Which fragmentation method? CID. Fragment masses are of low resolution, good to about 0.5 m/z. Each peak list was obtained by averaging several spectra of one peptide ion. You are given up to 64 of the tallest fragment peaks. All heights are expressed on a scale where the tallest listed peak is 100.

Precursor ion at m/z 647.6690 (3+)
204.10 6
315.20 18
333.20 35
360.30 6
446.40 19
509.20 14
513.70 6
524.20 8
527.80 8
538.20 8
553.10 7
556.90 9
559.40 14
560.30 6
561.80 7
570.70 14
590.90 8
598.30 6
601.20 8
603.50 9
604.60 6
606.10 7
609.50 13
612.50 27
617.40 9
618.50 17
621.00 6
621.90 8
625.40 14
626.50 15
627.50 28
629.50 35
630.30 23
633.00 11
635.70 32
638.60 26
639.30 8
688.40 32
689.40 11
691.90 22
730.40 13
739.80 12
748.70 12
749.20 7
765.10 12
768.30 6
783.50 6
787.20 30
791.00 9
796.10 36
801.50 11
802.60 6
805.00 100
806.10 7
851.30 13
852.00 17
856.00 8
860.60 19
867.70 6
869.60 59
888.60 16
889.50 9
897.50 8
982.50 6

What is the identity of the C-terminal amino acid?
K, lysine.

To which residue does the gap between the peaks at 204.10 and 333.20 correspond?
Gap of 129.10 observed, consistent with residue mass 129.04 for glutamate (E).

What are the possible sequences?
DALSHVSTGGGASLELLEGK 0.99

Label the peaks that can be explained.
mz,ion
204.10,y2
315.20,y3-H2O
333.20,y3
446.40,y4
524.20,b5
559.40,y5
560.30,y5 iso1
561.80,b13-H2O²⁺
570.70,b13²⁺
609.50,y19³⁺
618.50,b14-H2O²⁺
627.50,b14²⁺
688.40,y6
689.40,y6 iso1
691.90,b15²⁺
748.70,b16²⁺
796.10,b17-H2O²⁺
801.50,y7
802.60,y7 iso1
805.00,b17²⁺
860.60,b18-H2O²⁺
869.60,b18²⁺
888.60,y8
889.50,y8 iso1
982.50,b11

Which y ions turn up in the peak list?
y2, y3, y4, y5, y6, y7, y8 and y19.